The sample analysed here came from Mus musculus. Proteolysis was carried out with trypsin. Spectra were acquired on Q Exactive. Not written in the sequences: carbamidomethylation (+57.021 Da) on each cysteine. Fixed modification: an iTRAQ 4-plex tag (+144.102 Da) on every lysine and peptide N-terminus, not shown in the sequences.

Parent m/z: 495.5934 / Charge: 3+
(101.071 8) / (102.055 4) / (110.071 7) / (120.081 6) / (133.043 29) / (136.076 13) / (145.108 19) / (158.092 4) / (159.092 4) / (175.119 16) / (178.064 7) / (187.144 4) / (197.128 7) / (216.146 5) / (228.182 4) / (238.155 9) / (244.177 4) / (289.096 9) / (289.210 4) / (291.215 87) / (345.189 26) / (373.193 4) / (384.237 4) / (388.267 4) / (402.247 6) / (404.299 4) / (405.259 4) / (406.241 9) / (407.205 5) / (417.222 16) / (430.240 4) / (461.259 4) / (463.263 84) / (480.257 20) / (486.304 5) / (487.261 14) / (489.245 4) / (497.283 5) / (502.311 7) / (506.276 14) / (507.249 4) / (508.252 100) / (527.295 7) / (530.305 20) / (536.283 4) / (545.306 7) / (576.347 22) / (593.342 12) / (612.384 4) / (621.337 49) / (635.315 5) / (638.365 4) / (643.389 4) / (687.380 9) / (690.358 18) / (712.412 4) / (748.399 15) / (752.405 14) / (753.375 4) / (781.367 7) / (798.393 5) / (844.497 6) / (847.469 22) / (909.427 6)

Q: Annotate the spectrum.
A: 101.071 [immonium Q]; 102.055 [immonium E]; 133.043 [immonium C(cam)]; 136.076 [immonium Y]; 145.108 [whole tag]; 216.146 [b(1)]; 289.096 [int CQ]; 291.215 [y(1)]; 345.189 [b(2)]; 406.241 [y(2)]; 463.263 [y(3)]; 480.257 [a(3)]; 508.252 [b(3)]; 576.347 [y(4)]; 593.342 [a(4)]; 621.337 [b(4)]; 635.315 [y(9)²⁺]; 687.380 [y(5)-NH3]; 753.375 [a(5)]; 781.367 [b(5)]; 909.427 [b(6)]

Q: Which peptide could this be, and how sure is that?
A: AEYLCQIGDK (confidence 0.99)

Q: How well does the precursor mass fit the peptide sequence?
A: Expected m/z 495.5934; deviation -0.1 ppm.

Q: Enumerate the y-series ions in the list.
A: y1, y2, y3, y4 and y9.

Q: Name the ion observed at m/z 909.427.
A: m/z 909.427 is due to b(6), that is, the first 6 residues (AEYLCQ), charge 1+.